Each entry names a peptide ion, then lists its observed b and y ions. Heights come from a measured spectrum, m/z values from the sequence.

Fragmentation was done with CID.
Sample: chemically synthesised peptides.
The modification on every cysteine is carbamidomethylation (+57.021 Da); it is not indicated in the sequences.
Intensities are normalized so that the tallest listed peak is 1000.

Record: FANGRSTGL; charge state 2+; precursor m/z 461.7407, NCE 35
704.369 1000 y7
219.113 361 b2
590.326 211 y6
352.688 191 y7^2+
734.358 152 b7
775.406 100 y8
388.206 80 y8^2+
189.123 78 y2
333.156 70 b3
791.379 55 b8
396.193 51 b8^2+
546.278 46 b5
633.310 33 b6
533.304 32 y5
290.171 22 y3
367.683 21 b7^2+
377.203 19 y4
390.177 13 b4
132.102 4 y1
317.159 2 b6^2+
273.643 1 b5^2+

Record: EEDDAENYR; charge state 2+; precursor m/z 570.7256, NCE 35
452.225 1000 y3
581.268 843 y4
338.182 503 y2
652.305 428 y5
882.359 245 y7
767.332 193 y6
441.683 170 y7^2+
175.119 90 y1
560.183 63 b5
259.092 48 b2
506.204 45 y8^2+
689.226 38 b6
966.332 24 b8
489.146 20 b4
803.269 18 b7
374.119 10 b3
1011.401 6 y8
384.170 6 y6^2+
291.138 4 y4^2+
326.656 1 y5^2+

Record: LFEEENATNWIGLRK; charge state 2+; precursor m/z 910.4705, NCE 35
1172.653 1000 y10
473.319 969 y4
987.573 954 y8
780.394 783 y13^2+
715.873 682 y12^2+
772.483 659 y6
886.526 656 y7
586.404 517 y5
1058.611 510 y9
1301.696 472 y11
853.928 460 y14^2+
1234.537 311 b10
837.418 240 b14^2+
833.368 240 b7
651.352 221 y11^2+
1347.622 207 b11
1430.739 167 y12
1559.781 148 y13
762.330 131 b6
1673.828 120 b14
303.214 112 y2
648.288 103 b5
1048.458 101 b9
519.245 91 b4
416.298 81 y3
1517.727 65 b13
1404.643 61 b12
934.415 61 b8
390.202 49 b3
529.809 34 y9^2+
494.290 27 y8^2+
261.160 22 b2
1706.850 2 y14

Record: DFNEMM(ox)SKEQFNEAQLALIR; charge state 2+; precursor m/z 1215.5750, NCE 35
1174.658 1000 y10
1158.062 693 y19^2+
1431.759 677 y12
1027.506 458 y17^2+
1027.589 458 y9
1302.716 424 y11
784.264 370 b6
784.504 370 y7
1646.646 305 b13
1646.886 305 y14
962.985 195 y16^2+
913.547 180 y8
1559.854 153 y13
713.467 149 y6
585.408 146 y5
1128.434 132 b9
1128.519 132 b19^2+
472.324 129 y4
1084.527 112 y18^2+
897.464 92 y15^2+
401.287 86 y3
823.947 63 y14^2+
1256.492 56 b10
506.188 54 b4
780.431 47 y13^2+
1793.921 45 y15
637.229 44 b5
999.391 36 b8
1403.561 35 b11
871.296 32 b7
1517.604 27 b12
1015.435 24 b17^2+
1845.742 20 b15
1717.683 19 b14
1958.826 17 b16
1924.962 17 y16
923.375 15 b15^2+
979.917 12 b16^2+
702.284 12 b11^2+
377.146 6 b3
759.305 6 b12^2+
716.383 4 y12^2+

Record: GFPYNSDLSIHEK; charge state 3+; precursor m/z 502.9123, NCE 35
651.820 1000 y11^2+
205.097 51 b2
603.293 22 y10^2+
363.711 3 y6^2+
464.740 3 y8^2+
521.762 2 y9^2+
302.150 1 b3
579.256 1 b5
613.330 1 y5
413.214 1 y3
726.414 1 y6
276.155 1 y2
616.291 1 b11^2+
526.298 1 y4
421.224 1 y7^2+
781.315 1 b7
307.169 1 y5^2+
1042.516 1 y9
928.473 1 y8
147.113 1 y1
841.441 1 y7
207.111 1 y3^2+
666.288 1 b6
981.431 1 b9

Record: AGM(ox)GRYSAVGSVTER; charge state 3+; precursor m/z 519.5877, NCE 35
455.216 1000 b9^2+
648.331 999 y6
405.209 702 y3
405.682 702 b8^2+
504.278 507 y4
483.727 434 b10^2+
810.356 327 b8
591.310 302 y5
627.301 229 b13^2+
576.777 177 b12^2+
374.203 170 y7^2+
747.400 149 y7
641.331 147 y12^2+
489.224 117 b5
527.243 107 b11^2+
909.425 98 b9
739.319 70 b7
324.669 62 y6^2+
175.119 60 y1
652.287 55 b6
453.238 51 y9^2+
304.162 51 y2
743.359 47 y14^2+
370.163 47 b7^2+
245.116 45 b5^2+
691.822 39 b14^2+
409.722 39 y8^2+
326.647 32 b6^2+
276.101 28 b3
296.158 27 y5^2+
534.770 27 y10^2+
818.437 27 y8
333.123 23 b4
966.446 10 b10
1053.478 7 b11
203.108 7 y3^2+
1068.532 2 y10
1224.633 1 y11

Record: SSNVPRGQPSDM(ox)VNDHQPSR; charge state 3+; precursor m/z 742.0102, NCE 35
933.413 1000 b17^2+
918.924 706 y16^2+
359.204 694 y3
624.321 590 y5
1125.528 531 b11
853.391 494 y7
826.417 450 b8
550.251 447 y9^2+
487.262 354 y4
699.807 270 y12^2+
312.664 260 y5^2+
870.398 240 y15^2+
869.384 217 b16^2+
952.460 156 y8
636.786 130 b12^2+
427.199 115 y7^2+
388.183 106 b4
607.765 99 y10^2+
968.458 88 y17^2+
476.733 79 y8^2+
1600.702 78 b15
698.358 73 b7
641.337 68 b6
1099.495 66 y9
1010.501 62 b10
289.114 61 b3
370.178 54 y6^2+
1214.522 53 y10
686.320 50 b13^2+
1371.632 35 b13
563.268 35 b11^2+
262.151 33 y2
981.940 32 b18^2+
1272.564 31 b12
792.347 29 y14^2+
651.281 27 y11^2+
923.469 25 b9
505.754 20 b10^2+
485.235 19 b5
1485.675 19 b14
244.135 16 y4^2+
1301.554 16 y11
1583.687 13 y14
1398.607 12 y12
1068.996 10 y19^2+
462.238 10 b9^2+
1739.788 3 y15
321.172 1 b6^2+
739.348 1 y6

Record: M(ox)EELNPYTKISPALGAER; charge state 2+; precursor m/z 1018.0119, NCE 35
1402.769 1000 y13
800.426 861 y8
713.394 489 y7
913.510 473 y9
1041.605 318 y10
879.973 262 y16^2+
1142.653 233 y11
1235.598 222 b10
815.452 205 y15^2+
1516.812 173 y14
758.910 149 y14^2+
1322.630 132 b11
701.888 104 y13^2+
406.128 102 b3
1305.716 99 y12
633.255 92 b5
994.419 69 b8
432.220 64 y4
519.212 62 b4
1122.514 53 b9
616.341 50 y6
1860.905 48 b17
545.304 42 y5
1603.804 40 b14
944.494 37 y17^2+
893.371 37 b7
830.916 33 b15^2+
1629.896 31 y15
802.405 24 b14^2+
1490.720 22 b13
730.308 17 b6
375.199 16 y3
571.830 16 y11^2+
521.306 12 y10^2+
866.435 10 b16^2+
653.362 9 y12^2+
304.162 8 y2
1758.938 6 y16
1731.862 6 b16
1660.825 4 b15
710.345 3 b12^2+
1419.682 3 b12

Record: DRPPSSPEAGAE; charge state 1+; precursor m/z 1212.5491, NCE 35
1097.522 1000 y11
941.421 370 y10
866.400 155 b8
1065.496 61 b11
573.251 44 y6
844.368 25 y9
994.459 17 b10
640.305 16 b6
937.437 14 b9
660.284 11 y7
553.273 10 b5
737.358 6 b7
369.188 4 b3
466.241 4 b4
747.316 2 y8
476.199 1 y5
347.156 1 y4

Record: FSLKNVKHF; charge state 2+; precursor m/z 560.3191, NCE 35
477.780 1000 b8^2+
486.785 353 y8^2+
954.552 211 b8
166.086 190 y1
303.145 165 y2
817.493 135 b7
689.398 103 b6
530.309 93 y4
443.269 90 y7^2+
431.240 62 y3
476.287 60 b4
644.352 53 y5
235.108 50 b2
772.446 48 y6
386.727 43 y6^2+
590.330 36 b5
348.192 19 b3
972.562 13 y8
885.531 10 y7
345.203 6 b6^2+
265.658 4 y4^2+

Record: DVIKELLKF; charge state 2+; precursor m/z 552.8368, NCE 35
811.492 1000 b7
445.789 458 y7^2+
777.487 433 y6
890.571 334 y7
294.181 293 y2
495.323 290 y8^2+
698.408 252 b6
649.392 250 y5
215.103 220 b2
939.587 148 b8
585.324 101 b5
520.349 99 y4
407.265 94 y3
328.187 70 b3
166.086 55 y1
389.247 54 y6^2+
456.282 42 b4
470.297 35 b8^2+
325.200 2 y5^2+
406.250 2 b7^2+
349.708 1 b6^2+
228.644 1 b4^2+

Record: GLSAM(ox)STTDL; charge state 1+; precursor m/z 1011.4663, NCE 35
880.372 1000 b9
841.361 493 y8
754.329 290 y7
683.292 283 y6
664.297 172 b7
765.345 164 b8
476.217 160 b5
536.256 85 y5
563.249 66 b6
954.445 29 y9
348.177 16 y3
449.224 10 y4
329.182 4 b4

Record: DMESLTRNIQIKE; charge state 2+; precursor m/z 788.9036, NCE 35
1301.652 1000 b11
731.390 992 y12^2+
1188.568 836 b10
1060.509 469 b9
744.425 385 y6
601.349 220 y10^2+
651.330 218 b11^2+
276.155 205 y2
665.870 197 y11^2+
1001.574 193 y8
594.788 186 b10^2+
947.425 184 b8
900.526 130 y7
389.239 129 y3
833.382 122 b7
677.281 101 b6
517.298 95 y4
474.216 84 b8^2+
630.382 83 y5
557.833 75 y9^2+
576.233 72 b5
1201.690 71 y10
501.291 66 y8^2+
417.195 57 b7^2+
463.149 52 b4
1114.658 44 y9
376.117 39 b3
247.075 38 b2
1429.747 31 b12
1330.733 25 y11
450.767 23 y7^2+
1461.773 4 y12

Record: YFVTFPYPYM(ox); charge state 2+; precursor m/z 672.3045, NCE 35
686.285 1000 y5
426.169 638 y3
658.324 602 b5
918.440 373 b7
833.354 238 y6
934.401 153 y7
511.255 137 b4
589.233 110 y4
311.139 89 b2
410.207 83 b3
1178.556 69 b9
755.376 52 b6
329.117 36 y2
1033.470 21 y8
1015.492 7 b8
1180.538 1 y9